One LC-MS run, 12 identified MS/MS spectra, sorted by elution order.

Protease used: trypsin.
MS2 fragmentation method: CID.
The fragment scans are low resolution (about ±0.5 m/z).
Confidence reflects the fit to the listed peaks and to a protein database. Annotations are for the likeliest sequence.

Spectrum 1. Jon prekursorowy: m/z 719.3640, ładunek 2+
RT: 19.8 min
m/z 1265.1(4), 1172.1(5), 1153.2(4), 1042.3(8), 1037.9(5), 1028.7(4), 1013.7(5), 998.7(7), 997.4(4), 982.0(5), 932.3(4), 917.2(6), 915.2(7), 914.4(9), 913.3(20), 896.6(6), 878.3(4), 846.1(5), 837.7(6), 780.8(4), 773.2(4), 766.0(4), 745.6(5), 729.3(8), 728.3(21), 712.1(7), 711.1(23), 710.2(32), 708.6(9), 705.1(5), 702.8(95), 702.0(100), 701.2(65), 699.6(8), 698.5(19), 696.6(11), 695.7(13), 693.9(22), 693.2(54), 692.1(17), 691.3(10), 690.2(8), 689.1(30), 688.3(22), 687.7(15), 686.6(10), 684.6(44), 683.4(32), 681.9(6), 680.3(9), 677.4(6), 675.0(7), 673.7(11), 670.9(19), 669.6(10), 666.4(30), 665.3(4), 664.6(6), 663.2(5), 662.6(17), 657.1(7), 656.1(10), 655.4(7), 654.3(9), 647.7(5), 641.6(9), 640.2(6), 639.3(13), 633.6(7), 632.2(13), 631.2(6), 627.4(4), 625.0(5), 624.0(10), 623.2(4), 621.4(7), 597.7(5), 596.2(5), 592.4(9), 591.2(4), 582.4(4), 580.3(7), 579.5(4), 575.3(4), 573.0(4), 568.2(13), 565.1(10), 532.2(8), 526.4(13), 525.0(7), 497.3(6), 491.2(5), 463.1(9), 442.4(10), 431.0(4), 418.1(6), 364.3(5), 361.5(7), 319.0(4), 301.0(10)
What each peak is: y5 = 532.2; y6 +V = 631.2; y7 +P = 728.3; y9 +GQ = 913.3; y10 +E = 1042.3; b5-17 = 565.1; b6-18 = 692.1; b6-17 = 693.2; y7 iso1 = 729.3; y9 iso1 = 914.4
Call: (-17.03)-QRQEGQPVSQAAR
Confidence: 0.99
Alternatives: none close
Mods: cyclisation to pyroglutamate on the N-terminus
Calculated mass: 1436.7120 Da
Bond coverage: 5 of 12
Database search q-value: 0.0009
Neutral mass: 1436.713 Da

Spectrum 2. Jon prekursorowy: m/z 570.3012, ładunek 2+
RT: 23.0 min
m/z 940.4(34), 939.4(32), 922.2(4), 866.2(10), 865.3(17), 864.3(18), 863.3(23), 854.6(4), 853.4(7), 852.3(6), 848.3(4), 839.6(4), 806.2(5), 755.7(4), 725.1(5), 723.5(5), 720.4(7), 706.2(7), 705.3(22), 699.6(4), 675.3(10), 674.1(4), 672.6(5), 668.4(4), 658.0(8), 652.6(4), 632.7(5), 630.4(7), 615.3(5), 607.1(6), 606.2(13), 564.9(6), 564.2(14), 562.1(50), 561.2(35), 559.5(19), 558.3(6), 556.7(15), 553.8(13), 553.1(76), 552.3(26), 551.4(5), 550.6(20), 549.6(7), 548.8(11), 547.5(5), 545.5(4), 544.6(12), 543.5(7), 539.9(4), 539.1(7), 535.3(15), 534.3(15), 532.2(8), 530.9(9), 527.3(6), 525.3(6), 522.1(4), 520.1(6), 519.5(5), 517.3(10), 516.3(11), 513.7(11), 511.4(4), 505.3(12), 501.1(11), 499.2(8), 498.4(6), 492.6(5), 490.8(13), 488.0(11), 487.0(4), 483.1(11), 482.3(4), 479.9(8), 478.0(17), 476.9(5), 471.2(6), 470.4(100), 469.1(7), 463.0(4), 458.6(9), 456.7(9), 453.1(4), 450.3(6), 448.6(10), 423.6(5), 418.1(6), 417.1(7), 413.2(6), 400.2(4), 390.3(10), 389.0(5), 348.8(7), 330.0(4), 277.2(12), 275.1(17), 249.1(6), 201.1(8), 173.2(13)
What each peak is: y2 +KK = 275.1; y3 +D = 390.3; y4 +D = 505.3; y5 +T = 606.2; y6 +V = 705.3; y7 +F = 852.3; y8 +S = 939.4; y8^2 = 470.4; b2 +TV = 201.1; b5 +SFV = 534.3; b4-18 = 417.1; b5-18 = 516.3; a2 = 173.2; parent-18^2 = 561.2; parent-17^2 = 562.1; y5 iso1 = 607.1; y6 iso1 = 706.2
Call: TVSFVTDDKK
Confidence: 0.99
Alternatives: none close
Mods: none
Calculated mass: 1138.5870 Da
Bond coverage: 7 of 9
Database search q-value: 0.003
Neutral mass: 1138.588 Da

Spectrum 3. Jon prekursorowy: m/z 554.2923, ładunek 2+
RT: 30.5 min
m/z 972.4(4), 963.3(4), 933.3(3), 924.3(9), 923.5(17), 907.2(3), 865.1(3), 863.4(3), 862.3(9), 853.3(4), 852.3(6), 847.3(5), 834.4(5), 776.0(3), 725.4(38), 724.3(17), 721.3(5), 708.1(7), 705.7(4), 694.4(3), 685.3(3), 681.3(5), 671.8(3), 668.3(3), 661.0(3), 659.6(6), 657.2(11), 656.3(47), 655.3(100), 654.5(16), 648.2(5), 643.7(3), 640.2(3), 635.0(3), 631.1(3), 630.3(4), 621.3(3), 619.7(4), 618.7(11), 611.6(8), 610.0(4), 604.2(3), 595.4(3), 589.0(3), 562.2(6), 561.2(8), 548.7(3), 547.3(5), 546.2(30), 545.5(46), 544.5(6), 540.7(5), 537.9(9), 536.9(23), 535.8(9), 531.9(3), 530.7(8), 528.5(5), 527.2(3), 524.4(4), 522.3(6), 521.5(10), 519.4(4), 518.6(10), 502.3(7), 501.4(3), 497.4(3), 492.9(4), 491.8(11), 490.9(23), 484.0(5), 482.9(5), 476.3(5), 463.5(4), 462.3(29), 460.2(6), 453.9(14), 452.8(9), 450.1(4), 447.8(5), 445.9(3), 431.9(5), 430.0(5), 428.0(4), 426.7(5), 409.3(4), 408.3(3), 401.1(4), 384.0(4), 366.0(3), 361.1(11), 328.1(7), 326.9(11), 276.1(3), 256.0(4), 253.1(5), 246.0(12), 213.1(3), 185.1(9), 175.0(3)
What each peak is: y1 +R = 175.0; y2 +A = 246.0; y3 +D = 361.1; y4 +V = 460.2; y5 +T = 561.2; y6 +Y = 724.3; y7 +Q = 852.3; y8 +A = 923.5; y8^2 = 462.3; y9^2 +I = 518.6; b2 +AI = 185.1; b6 = 648.2; b8 +VD = 862.3; b9 +A = 933.3; b6-18 = 630.3; parent-18^2 = 545.5; parent-17^2 = 546.2; y7 iso1 = 853.3; b8 iso1 = 863.4; y8 iso1 = 924.3
Call: AIAQYTVDAR
Confidence: 0.99
Alternatives: none close
Mods: none
Calculated mass: 1106.5720 Da
Bond coverage: 9 of 9
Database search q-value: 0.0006
Neutral mass: 1106.570 Da

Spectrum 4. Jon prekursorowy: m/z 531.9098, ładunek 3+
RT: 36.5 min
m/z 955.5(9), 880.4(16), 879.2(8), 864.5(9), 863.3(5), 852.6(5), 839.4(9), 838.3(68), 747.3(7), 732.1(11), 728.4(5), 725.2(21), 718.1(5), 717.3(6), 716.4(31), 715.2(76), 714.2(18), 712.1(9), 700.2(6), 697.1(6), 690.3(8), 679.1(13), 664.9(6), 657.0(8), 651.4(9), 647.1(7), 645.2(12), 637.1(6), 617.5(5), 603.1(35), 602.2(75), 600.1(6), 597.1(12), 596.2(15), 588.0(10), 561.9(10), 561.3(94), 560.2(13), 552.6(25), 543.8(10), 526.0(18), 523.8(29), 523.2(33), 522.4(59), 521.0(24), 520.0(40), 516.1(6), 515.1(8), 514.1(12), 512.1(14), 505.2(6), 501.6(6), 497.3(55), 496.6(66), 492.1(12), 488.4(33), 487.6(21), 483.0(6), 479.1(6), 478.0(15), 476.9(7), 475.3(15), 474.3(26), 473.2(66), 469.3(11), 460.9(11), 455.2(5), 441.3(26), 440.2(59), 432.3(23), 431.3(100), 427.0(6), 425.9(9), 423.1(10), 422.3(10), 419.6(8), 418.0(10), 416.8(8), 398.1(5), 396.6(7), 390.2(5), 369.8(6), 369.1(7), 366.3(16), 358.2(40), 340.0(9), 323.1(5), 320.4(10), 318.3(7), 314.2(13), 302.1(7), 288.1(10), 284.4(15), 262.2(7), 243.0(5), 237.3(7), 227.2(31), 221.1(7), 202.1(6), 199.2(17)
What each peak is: y2 +DK = 262.2; y4 +PN = 473.2; y5 +E = 602.2; y6 +L = 715.2; y6^2 = 358.2; b5 = 645.2; b6 +S = 732.1; b7 +F = 879.2; b7^2 = 440.2; b8^2 +L = 496.6; b9^2 +E = 561.3; y4-18 = 455.2; b3-18 = 398.1; b7-18^2 or y7^2 = 431.3; parent-18^3 = 526.0; y4 iso1 = 474.3; y5 iso1 = 603.1; y6 iso1 = 716.4
Call: DHYTQSFLEPNDK
Confidence: 0.98
Alternatives: none close
Mods: none
Calculated mass: 1592.7107 Da
Bond coverage: 6 of 12
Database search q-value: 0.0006
Neutral mass: 1592.708 Da

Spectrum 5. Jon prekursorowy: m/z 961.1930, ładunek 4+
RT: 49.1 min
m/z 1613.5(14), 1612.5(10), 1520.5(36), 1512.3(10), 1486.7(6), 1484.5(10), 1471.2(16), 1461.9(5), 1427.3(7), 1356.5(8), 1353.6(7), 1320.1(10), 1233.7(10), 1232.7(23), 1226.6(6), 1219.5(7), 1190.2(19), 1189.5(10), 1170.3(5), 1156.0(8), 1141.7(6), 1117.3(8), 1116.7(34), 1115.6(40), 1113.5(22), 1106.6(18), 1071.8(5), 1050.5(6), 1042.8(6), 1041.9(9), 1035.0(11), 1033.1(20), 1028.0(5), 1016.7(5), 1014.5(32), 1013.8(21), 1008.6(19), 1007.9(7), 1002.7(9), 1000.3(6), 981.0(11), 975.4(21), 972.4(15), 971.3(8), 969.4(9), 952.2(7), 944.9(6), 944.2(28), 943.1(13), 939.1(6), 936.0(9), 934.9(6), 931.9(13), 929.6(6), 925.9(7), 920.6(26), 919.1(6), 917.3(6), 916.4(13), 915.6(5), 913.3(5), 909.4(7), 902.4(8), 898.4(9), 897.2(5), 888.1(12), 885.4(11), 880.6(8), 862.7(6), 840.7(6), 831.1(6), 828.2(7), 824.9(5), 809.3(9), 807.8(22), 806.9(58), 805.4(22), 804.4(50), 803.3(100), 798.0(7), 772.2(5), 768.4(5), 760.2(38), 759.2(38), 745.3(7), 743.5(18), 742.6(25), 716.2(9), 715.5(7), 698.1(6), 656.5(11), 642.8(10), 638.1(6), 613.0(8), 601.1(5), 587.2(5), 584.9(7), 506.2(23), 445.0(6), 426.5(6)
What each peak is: y4 = 506.2; y7 +PAE = 803.3; y8 +V = 902.4; y18^2 = 952.2; y19^2 +E = 1016.7; y21^2 +PT = 1115.6; b9 = 898.4; b12^2 +KEE = 642.8; b14 +AE = 1484.5; b15^2 +Q = 806.9; b19^2 = 1035.0; b29^2 = 1520.5; b34^3 = 1189.5; y8-17 = 885.4; y9-17 = 1014.5; y18-18^2 = 943.1; y21-18^2 = 1106.6; b10-18 = 1008.6; y7 iso1 = 804.4
Call: AVVEEAVEAKEEAEQPTEEPAAEEASSEVPAEKTEE
Confidence: 0.90
Alternatives: none close
Mods: none
Calculated mass: 3840.7436 Da
Bond coverage: 11 of 35
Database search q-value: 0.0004
Neutral mass: 3840.743 Da

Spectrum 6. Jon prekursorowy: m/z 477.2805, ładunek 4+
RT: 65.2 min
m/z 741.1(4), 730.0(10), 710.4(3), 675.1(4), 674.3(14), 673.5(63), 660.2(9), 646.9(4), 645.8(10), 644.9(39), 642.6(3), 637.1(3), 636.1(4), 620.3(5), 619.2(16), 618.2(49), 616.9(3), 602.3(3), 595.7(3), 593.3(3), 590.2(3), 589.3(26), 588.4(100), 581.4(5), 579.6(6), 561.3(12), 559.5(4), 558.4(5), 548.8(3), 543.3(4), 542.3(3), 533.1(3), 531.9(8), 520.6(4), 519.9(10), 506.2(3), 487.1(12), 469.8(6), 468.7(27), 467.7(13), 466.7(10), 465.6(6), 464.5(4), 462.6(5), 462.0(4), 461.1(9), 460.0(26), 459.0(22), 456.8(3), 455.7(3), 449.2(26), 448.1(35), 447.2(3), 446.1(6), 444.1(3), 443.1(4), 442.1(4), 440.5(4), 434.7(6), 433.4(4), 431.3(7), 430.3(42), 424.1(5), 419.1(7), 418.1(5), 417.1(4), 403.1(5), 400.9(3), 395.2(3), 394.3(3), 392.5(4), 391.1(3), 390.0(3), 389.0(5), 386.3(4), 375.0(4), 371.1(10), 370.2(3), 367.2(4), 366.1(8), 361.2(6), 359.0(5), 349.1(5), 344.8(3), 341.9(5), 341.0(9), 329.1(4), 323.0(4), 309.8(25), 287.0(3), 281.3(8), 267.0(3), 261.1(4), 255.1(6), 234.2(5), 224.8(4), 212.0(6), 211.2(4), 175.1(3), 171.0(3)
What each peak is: y2 +SK = 234.2; y3 +D = 349.1; y4 +V = 448.1; y5 +I = 561.3; y5^2 = 281.3; y6 +G = 618.2; y6^2 = 309.8; y7^2 +L = 366.1; b8^2 = 467.7; b9^2 +E = 531.9; b10^2 +L = 588.4; b11^2 +L = 644.9; b11^3 = 430.3; b12^2 +G = 673.5; b13^2 +I = 730.0; y9^2 or b13^3 = 487.1; y6 iso1 = 619.2
Call: LKNHVELVELLGIVDSK
Confidence: 0.99
Alternatives: none close
Mods: none
Calculated mass: 1905.0935 Da
Bond coverage: 8 of 16
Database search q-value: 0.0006
Neutral mass: 1905.093 Da

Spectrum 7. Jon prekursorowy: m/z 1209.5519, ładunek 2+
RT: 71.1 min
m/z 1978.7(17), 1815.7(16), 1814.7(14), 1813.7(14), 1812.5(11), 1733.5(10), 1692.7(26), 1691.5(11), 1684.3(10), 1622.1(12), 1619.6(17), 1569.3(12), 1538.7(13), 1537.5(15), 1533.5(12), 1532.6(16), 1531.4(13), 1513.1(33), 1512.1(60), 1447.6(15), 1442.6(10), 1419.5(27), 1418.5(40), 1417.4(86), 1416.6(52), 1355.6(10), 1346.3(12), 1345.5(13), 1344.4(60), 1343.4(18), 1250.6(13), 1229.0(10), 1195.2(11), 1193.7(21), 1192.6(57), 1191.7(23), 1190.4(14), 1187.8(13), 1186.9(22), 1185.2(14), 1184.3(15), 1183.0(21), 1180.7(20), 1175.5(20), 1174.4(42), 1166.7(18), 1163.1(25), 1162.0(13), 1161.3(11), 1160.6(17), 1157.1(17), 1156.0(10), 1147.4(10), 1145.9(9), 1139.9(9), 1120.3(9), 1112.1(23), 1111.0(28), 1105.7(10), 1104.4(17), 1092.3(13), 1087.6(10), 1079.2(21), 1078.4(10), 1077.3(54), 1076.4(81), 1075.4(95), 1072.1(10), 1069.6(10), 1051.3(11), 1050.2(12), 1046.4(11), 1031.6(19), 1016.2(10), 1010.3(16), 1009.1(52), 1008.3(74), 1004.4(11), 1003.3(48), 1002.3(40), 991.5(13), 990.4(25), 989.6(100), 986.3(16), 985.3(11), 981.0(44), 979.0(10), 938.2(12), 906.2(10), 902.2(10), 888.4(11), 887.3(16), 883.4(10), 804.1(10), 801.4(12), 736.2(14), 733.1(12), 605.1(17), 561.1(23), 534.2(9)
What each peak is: y4 = 534.2; y5 +A = 605.1; y6 +M = 736.2; y9 +PEL = 1075.4; y10 +D = 1190.4; y12 +PE = 1416.6; y13 +D = 1531.4; y18^2 = 1046.4; b9 = 887.3; b10 +D = 1002.3; b13 +PED = 1343.4; b17 = 1813.7; b10-17 = 985.3; b9 iso1 = 888.4; y9 iso1 = 1076.4; b17 iso1 = 1814.7
Call: VVAGDPFNSDPEDPELMAMEVR
Confidence: 0.90
Alternatives: none close
Mods: none
Calculated mass: 2417.0879 Da
Bond coverage: 8 of 21
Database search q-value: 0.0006
Neutral mass: 2417.089 Da

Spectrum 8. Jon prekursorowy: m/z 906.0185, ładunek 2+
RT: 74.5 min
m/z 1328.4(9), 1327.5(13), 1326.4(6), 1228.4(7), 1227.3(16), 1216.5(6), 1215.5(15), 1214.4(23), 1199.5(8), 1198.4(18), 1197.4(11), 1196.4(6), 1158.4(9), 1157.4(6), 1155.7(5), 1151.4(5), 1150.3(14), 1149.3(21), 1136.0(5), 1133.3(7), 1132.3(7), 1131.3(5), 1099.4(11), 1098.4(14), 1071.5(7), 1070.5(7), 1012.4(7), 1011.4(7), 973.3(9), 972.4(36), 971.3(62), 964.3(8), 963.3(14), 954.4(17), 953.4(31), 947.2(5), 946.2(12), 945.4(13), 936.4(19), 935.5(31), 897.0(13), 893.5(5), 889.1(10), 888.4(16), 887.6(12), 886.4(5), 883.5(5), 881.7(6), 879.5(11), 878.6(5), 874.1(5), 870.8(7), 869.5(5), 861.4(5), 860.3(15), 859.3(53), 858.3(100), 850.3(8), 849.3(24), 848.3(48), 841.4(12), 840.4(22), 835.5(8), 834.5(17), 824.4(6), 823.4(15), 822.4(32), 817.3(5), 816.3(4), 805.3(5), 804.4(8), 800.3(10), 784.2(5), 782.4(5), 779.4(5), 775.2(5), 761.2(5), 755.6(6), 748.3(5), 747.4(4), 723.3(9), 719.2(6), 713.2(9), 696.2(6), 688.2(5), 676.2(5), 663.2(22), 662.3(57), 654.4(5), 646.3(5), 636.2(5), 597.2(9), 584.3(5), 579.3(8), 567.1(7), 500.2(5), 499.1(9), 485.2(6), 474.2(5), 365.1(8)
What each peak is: y6 = 646.3; y7 +D = 761.2; y8 +P = 858.3; y9 +L = 971.3; y10 +V = 1070.5; y11 +S = 1157.4; y12 +G = 1214.4; y13 +L = 1327.5; b6 = 597.2; b7 +G = 654.4; b9 +SV = 840.4; b10 +L = 953.4; y12-17 = 1197.4; b6-18 = 579.3; b7-18 = 636.2; b8-18 = 723.3; b9-18 = 822.4; b10-18 = 935.5; a8 = 713.2; parent-18^2 = 897.0; b9-18 iso1 = 823.4; b9 iso1 = 841.4; y8 iso1 = 859.3; b10-18 iso1 = 936.4; y9 iso1 = 972.4; y12 iso1 = 1215.5; y13 iso1 = 1328.4
Call: VIGTLLGSVLPDGTVDVR
Confidence: 0.99
Alternatives: none close
Mods: none
Calculated mass: 1810.0200 Da
Bond coverage: 8 of 17
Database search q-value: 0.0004
Neutral mass: 1810.022 Da

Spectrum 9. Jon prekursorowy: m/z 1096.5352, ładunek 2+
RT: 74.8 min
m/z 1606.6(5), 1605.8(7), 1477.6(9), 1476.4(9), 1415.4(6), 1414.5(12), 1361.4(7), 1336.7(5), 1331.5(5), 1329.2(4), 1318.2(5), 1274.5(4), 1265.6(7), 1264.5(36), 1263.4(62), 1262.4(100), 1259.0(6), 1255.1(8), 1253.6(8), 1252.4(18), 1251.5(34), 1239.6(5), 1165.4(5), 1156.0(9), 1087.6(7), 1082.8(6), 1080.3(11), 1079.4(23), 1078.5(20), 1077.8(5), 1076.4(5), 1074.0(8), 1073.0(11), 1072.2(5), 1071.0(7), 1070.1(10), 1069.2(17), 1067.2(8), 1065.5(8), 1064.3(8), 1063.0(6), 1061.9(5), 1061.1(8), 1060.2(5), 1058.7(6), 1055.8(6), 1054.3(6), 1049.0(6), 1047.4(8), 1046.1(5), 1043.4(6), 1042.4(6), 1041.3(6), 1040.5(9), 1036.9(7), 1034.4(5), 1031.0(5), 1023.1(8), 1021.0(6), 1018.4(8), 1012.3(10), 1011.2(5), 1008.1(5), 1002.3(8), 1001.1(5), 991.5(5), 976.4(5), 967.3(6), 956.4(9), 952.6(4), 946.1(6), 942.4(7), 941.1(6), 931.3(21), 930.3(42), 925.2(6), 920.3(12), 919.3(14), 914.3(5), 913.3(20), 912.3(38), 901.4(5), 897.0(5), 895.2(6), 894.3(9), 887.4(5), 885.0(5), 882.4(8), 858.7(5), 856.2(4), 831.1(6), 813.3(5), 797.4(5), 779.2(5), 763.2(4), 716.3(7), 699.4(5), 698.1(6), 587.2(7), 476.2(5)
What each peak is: y4 = 476.2; y8 = 919.3; y9 +V = 1018.4; y10 +F = 1165.4; y11 +P = 1262.4; y12 +V = 1361.4; y13 +D = 1476.4; b6 = 587.2; b7 +E = 716.3; b8 +D = 831.1; b9 +V = 930.3; b7-18 = 698.1; b8-18 = 813.3; b9-18 = 912.3; b9-18 iso1 = 913.3; b9 iso1 = 931.3; y11 iso1 = 1263.4; y13 iso1 = 1477.6
Call: DSVATLEDVPFVDNDVTLDK
Confidence: 0.90
Alternatives: none close
Mods: none
Calculated mass: 2191.0532 Da
Bond coverage: 8 of 19
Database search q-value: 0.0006
Neutral mass: 2191.056 Da

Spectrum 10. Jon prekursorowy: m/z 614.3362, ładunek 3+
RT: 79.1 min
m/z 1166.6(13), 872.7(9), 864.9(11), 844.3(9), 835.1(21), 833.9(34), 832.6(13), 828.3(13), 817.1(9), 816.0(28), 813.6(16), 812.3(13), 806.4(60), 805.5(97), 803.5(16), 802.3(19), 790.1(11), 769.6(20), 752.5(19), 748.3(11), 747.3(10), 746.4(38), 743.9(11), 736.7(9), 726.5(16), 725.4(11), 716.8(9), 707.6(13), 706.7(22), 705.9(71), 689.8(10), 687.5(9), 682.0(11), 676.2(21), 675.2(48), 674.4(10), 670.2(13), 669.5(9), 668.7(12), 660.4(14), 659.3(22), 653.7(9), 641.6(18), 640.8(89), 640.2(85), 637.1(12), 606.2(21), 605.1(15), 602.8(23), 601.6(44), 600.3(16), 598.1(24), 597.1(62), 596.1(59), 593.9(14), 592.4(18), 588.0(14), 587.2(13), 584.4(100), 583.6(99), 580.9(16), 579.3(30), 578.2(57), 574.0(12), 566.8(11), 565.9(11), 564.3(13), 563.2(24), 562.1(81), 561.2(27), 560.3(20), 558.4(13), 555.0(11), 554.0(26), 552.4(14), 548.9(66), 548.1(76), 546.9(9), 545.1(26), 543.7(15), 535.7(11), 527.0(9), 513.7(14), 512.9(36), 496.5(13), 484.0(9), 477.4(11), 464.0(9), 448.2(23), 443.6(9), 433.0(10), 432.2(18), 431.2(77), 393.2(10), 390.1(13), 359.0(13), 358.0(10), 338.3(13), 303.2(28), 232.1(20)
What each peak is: y2 +GR = 232.1; y3 +A = 303.2; y4 +Q = 431.2; y5 +M = 562.1; y6 +L = 675.2; y7 +A = 746.4; y17^2 = 816.0; b10^2 = 477.4; b11^2 +A = 512.9; b12^2 +A = 548.1; b13 +A = 1166.6; b13^2 = 583.6; b14^2 +L = 640.8; b15^2 +M = 705.9; b17^2 +QA = 805.5; b18^2 +G = 833.9; y4 iso1 = 432.2; y5 iso1 = 563.2; y6 iso1 = 676.2; y7 iso1 = 747.3
Call: IPATLIADSAAAALMQAGR
Confidence: 0.90
Alternatives: none close
Mods: none
Calculated mass: 1839.9877 Da
Bond coverage: 10 of 18
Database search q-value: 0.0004
Neutral mass: 1839.987 Da

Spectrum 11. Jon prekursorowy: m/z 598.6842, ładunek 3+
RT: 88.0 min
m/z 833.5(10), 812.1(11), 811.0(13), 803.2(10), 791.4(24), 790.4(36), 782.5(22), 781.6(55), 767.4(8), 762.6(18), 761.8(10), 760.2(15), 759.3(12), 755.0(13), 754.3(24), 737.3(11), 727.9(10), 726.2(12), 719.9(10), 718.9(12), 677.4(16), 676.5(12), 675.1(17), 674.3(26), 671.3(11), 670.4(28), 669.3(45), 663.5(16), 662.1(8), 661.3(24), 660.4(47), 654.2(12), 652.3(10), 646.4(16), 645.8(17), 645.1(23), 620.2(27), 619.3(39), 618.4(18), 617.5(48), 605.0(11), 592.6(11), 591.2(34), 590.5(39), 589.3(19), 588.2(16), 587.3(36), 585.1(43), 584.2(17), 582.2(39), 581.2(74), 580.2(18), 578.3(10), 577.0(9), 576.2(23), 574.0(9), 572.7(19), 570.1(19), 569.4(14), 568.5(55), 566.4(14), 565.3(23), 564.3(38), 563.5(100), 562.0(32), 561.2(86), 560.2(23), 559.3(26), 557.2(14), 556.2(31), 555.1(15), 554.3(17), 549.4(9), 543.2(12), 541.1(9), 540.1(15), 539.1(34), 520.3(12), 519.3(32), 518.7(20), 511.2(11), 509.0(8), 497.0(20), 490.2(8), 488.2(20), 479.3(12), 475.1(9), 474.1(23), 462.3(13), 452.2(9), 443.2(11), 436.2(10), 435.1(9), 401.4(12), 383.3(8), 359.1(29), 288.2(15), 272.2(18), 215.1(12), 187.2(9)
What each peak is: y3 +SPR = 359.1; y4 +D = 474.1; y5 +S = 561.2; y6 +L = 674.3; y10^2 = 563.5; y12^2 +LL = 676.5; y14^2 +EV = 790.4; b2 +TI = 215.1; b4 +EV = 443.2; b5 +L = 556.2; b6 +L = 669.3; b9^2 +PLL = 497.0; b11^2 +QL = 617.5; y5-18 = 543.2; y4 iso1 = 475.1; b5 iso1 = 557.2; y5 iso1 = 562.0
Call: TIEVLLPLLQLSDSPR
Confidence: 0.99
Alternatives: none close
Mods: none
Calculated mass: 1793.0299 Da
Bond coverage: 9 of 15
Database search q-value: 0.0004
Neutral mass: 1793.031 Da

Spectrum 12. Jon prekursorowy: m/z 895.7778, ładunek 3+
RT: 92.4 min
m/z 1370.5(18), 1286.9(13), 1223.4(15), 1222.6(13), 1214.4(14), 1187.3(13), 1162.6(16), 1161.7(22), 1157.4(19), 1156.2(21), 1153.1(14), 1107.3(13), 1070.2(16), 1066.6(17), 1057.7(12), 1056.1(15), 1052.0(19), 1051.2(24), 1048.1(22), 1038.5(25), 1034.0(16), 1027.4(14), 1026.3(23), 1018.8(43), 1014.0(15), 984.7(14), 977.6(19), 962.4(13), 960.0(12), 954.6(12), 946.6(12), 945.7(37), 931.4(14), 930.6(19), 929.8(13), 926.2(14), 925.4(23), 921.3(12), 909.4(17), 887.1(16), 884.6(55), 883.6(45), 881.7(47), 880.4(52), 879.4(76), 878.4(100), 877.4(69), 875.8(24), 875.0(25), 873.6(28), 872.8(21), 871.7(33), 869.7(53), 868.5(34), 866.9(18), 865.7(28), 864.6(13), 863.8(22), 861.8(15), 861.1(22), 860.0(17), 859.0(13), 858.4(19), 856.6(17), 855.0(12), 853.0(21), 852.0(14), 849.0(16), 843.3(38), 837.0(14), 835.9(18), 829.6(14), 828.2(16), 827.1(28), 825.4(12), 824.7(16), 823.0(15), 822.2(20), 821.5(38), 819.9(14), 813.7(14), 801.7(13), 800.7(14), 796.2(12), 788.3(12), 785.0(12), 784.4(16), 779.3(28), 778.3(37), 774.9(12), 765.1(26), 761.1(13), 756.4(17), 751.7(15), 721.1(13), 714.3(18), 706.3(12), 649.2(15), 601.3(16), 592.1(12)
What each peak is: y5 = 592.1; y6 +E = 721.1; y7 +G = 778.3; y8 +F = 925.4; y9 +T = 1026.3; y17^2 = 929.8; b13 = 1370.5; b18^2 = 954.6; b18-18^2 = 945.7; b7 or b14^2 = 714.3; b15^2 or y14^2 = 765.1; b16-18^2 or y15^2 = 821.5; y9 iso1 = 1027.4
Call: LGDSDLLISEITLGTMTFGEQTSEK
Confidence: 0.99
Alternatives: none close
Mods: none
Calculated mass: 2684.3102 Da
Bond coverage: 7 of 24
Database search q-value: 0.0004
Neutral mass: 2684.312 Da